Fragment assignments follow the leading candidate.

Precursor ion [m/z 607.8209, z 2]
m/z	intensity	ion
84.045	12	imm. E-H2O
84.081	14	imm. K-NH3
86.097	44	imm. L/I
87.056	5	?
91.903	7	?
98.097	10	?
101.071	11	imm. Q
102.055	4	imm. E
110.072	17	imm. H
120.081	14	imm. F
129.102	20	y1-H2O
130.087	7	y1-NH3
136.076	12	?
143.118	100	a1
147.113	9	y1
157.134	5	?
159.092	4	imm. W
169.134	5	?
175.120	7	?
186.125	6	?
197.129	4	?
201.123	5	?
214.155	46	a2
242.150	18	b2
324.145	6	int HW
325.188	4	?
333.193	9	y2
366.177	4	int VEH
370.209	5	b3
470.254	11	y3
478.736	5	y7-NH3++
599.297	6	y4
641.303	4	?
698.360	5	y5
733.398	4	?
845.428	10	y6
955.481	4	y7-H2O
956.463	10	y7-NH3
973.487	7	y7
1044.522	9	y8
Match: [Carbamidomethyl]-LAQFVEHWK (prob. 80%)

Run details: Organism: Homo sapiens. Experimental condition: strain: HEK293T; material: cells; treatment: paclitaxel (mitotic arrest); time: mitosis; medium: DMEM with 10% fetal bovine serum; extract: anti-FLAG immunoprecipitation, in-gel digest. The proteins had been digested by trypsin. Acquisition details: instrument Q Exactive HF, fragmentation HCD.